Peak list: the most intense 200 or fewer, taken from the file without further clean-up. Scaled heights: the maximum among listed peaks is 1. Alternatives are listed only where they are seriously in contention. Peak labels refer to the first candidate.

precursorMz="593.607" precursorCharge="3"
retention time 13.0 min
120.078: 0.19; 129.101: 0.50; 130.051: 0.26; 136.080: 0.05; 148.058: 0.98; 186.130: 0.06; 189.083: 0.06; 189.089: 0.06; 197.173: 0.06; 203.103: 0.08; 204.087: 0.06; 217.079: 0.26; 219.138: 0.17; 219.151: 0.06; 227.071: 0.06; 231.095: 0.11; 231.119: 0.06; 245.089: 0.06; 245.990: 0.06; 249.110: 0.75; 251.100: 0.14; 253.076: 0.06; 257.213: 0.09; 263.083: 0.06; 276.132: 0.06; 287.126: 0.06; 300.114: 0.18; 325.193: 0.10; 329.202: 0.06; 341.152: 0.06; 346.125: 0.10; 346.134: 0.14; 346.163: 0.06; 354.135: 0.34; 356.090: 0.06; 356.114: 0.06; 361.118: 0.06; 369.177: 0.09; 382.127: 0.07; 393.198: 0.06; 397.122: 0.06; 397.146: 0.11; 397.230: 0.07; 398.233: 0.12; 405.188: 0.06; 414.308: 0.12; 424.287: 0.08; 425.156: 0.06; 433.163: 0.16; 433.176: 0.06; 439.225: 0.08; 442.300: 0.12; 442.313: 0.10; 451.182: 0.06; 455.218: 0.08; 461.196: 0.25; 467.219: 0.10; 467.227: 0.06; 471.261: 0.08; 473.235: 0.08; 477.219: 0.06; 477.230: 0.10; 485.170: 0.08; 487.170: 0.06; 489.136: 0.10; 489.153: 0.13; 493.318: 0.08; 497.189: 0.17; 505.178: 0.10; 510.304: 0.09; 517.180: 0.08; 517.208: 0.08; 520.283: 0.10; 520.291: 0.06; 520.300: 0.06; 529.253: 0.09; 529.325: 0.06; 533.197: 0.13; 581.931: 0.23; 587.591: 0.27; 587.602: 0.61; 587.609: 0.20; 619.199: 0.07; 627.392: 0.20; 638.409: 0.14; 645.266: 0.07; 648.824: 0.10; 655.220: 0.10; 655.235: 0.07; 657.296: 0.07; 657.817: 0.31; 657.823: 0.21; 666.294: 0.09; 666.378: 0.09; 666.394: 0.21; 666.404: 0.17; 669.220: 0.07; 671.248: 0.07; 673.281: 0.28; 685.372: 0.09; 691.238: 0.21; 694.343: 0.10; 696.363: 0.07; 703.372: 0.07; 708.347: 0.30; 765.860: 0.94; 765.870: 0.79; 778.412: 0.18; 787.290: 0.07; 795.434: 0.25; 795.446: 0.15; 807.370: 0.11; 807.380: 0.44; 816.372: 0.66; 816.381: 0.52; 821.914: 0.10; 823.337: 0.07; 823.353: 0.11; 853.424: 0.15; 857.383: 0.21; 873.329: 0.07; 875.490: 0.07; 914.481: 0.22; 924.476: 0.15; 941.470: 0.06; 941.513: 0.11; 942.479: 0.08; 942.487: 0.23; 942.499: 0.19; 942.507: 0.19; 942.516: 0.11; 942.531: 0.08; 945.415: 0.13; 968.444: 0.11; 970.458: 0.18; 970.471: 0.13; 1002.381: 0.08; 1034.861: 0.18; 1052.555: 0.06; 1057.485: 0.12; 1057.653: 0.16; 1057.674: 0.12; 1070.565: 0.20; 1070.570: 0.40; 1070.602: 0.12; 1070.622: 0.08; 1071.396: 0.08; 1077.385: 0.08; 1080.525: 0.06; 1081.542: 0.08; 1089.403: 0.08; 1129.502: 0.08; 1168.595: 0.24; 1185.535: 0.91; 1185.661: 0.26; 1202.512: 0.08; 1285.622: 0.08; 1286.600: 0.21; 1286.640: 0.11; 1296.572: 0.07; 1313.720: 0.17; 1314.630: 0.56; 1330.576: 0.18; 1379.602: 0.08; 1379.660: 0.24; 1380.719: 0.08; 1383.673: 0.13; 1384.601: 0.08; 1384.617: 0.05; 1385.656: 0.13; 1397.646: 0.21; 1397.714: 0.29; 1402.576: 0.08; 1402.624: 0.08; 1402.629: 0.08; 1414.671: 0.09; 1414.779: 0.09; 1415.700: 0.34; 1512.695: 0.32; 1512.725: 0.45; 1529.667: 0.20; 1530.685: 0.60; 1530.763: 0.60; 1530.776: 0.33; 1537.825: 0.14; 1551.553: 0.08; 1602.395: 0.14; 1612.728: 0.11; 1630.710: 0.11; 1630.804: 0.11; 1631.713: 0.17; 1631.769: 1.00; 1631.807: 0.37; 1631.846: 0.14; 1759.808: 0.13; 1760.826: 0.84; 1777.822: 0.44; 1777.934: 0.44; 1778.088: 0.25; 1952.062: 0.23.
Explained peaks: 148.058 -> y1; 249.110 -> y2; 442.300 -> b4; 529.325 -> b5; 666.394 -> b6; 795.434 -> b7; 942.507 -> b8; 1070.565 -> b9; 1314.630 -> b11; 657.817 -> b11²⁺; 1415.700 -> b12; 708.347 -> b12²⁺; 1530.685 -> b13; 765.860 -> b13²⁺; 1631.769 -> b14; 816.381 -> b14²⁺; 130.051 -> y1-H2O; 231.095 -> y2-H2O; 346.125 -> y3-H2O; 691.238 -> y6-H2O; 424.287 -> b4-H2O; 325.193 -> b6-NH3²⁺; 778.412 -> b7-NH3; 924.476 -> b8-H2O; 1052.555 -> b9-H2O; 648.824 -> b11-H2O²⁺; 1397.646 -> b12-H2O; 1512.695 -> b13-H2O; 807.380 -> b14-H2O²⁺; 414.308 -> a4; 1286.640 -> a11; 587.602 -> precursor-H2O³⁺; 467.227 -> int LSHE; 120.078 -> immonium F
Possible peptides:
  KSLLSHEFQDETDTE: very high, 99%
Formula: C75H115N19O31
Calculated monoisotopic mass: 1777.8006 Da
Share of listed intensity explained: 31%
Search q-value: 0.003
Protein: Carboxypeptidase D (CPD, O75976)
Protein's organism: Homo sapiens
Neutral mass: 1777.799 Da
Order not shown by the fragments: K1-L4, D10-E11

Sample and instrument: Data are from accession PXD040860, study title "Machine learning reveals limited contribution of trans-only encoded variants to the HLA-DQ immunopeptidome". The biological source of the sample is Homo sapiens. The sample: run type: fraction series; material: HLA-homozygous B lymphoblastoid cells; medium: RPMI with 15% fetal bovine serum and sodium pyruvate; extract: HLA-DQ-bound peptides (SPVL3 antibody affinity eluate); fraction: RP-HPLC fraction 19. No protease digestion was performed before the peptides were measured. The measurements were made on TripleTOF 5600.